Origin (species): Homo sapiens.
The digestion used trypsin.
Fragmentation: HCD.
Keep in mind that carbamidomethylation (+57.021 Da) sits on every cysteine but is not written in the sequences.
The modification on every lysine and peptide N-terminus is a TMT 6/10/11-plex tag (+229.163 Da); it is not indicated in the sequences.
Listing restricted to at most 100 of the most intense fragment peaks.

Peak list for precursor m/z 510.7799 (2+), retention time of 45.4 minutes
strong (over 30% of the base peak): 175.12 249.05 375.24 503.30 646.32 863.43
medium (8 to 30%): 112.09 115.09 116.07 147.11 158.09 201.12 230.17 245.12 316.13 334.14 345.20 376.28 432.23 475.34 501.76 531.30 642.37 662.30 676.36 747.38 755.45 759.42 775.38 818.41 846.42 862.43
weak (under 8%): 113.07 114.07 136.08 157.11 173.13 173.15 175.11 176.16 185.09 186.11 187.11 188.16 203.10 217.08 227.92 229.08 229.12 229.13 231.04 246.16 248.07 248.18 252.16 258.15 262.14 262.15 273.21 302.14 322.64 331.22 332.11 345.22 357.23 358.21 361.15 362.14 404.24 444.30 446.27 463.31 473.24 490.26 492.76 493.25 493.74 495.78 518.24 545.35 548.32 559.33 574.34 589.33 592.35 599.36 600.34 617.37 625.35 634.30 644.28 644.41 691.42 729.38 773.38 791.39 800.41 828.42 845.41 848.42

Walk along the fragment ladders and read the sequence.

Charge 2+ and m/z 510.7799 put the neutral mass of the precursor at 1019.545 Da.

y ions read from the C-terminal end; the starting point is water plus a proton (19.018):
y1 175.12: +156.10 = R
y2 262.15: +87.03 = S
y3 375.24: +113.09 = L/I
y4 490.26: +115.02 = D
y5 589.33: +99.07 = V
y6 676.36: +87.03 = S
From the last y ion up to MH+: 344.19 = D with the terminal +229.16

Starting from a proton (1.007), the b series reads from the N-terminus:
b1 345.20: +344.19 = D with the terminal +229.16
b2 432.23: +87.03 = S
b3 531.30: +99.07 = V
b4 646.32: +115.02 = D
Interval from the last b ion to the full peptide (MH+ less H2O): 356.22 = residues left unassigned

Spectrum assigned to DSVDLSR (calc. 1019.545 Da). Note that the steps do not separate L from I.

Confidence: very high
Annotation:
b4 646.32
y1 175.12
y3 375.24
y6 676.36
y1-NH3 158.09
whole tag 230.17
immonium R-NH3 112.09
b2 432.23
b1 345.20
internal LS 201.12
y2-NH3 245.12
b3 531.30
internal SVD 302.14
internal LS-CO 173.13
y4 490.26
y2 262.15
y3-NH3 358.21
y3-H2O 357.23
a2 404.24
y1-H2O 157.11
internal SV 187.11
internal DL 229.12
y4-NH3 473.24
y5 589.33